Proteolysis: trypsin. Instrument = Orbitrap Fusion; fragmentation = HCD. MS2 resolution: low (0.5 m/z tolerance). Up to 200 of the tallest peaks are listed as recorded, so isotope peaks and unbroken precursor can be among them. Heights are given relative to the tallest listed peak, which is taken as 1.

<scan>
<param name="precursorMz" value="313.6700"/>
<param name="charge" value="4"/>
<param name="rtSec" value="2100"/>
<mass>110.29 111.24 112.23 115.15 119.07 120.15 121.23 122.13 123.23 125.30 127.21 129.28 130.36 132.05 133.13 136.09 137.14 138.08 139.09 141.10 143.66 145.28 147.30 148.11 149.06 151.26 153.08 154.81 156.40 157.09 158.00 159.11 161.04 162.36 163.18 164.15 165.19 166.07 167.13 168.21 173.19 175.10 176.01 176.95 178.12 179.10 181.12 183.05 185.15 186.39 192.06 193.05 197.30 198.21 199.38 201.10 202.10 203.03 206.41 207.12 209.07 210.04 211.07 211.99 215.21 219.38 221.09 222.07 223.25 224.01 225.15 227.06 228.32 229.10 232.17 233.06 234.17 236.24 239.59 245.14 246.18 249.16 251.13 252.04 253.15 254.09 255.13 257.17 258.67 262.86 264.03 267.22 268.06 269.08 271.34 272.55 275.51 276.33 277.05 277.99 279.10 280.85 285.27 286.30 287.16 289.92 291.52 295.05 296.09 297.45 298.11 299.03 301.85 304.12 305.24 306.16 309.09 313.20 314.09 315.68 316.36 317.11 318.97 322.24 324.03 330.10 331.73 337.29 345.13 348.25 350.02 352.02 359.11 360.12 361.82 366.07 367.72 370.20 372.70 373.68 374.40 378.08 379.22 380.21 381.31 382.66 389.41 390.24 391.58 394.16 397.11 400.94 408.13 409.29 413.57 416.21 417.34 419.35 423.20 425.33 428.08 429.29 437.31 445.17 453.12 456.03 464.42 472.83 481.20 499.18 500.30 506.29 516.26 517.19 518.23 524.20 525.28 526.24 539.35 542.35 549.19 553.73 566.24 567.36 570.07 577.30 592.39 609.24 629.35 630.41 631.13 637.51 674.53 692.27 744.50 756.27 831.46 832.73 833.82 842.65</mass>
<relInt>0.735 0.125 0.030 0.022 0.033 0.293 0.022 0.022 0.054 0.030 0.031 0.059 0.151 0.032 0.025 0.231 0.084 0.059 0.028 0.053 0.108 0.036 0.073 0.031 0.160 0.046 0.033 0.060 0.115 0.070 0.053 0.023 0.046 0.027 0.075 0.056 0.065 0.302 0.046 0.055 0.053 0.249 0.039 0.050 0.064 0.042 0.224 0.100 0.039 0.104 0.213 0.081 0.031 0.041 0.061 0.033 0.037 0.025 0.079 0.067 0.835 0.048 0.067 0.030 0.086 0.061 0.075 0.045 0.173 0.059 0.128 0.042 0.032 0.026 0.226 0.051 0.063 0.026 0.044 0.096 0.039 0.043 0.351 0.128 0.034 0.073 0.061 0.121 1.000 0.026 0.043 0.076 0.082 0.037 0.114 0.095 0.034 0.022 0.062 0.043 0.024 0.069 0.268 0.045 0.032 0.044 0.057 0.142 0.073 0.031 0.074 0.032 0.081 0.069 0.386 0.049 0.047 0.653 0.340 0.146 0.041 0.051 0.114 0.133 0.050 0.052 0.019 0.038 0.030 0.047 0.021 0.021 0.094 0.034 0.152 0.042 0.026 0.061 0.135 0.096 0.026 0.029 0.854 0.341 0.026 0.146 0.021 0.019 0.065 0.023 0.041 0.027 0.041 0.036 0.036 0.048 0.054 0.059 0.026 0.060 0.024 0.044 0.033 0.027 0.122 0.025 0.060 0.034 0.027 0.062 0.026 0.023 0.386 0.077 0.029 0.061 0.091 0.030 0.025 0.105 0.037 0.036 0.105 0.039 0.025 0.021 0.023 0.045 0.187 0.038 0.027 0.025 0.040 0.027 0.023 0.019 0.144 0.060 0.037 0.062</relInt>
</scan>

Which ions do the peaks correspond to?
175.10 y1, 232.17 y2, 379.22 y3, 516.26 y4, 258.67 y4^2+, 629.35 y5, 372.70 y6^2+, 831.46 y7, 120.15 imm F, 517.19 y4 isotope, 630.41 y5 isotope

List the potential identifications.
VAHISDLHFGR (0.99)

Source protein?
Metallophosphoesterase (KEC54_25465, A0AAX3WGL6), residues 4 to 14; number of other genes with the same peptide: 1.

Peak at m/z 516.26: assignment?
The m/z 516.26 peak is y4, meaning the last 4 residues (HFGR), charge 1+.

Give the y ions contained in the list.
y1, y2, y3, y4, y5, y6 and y7.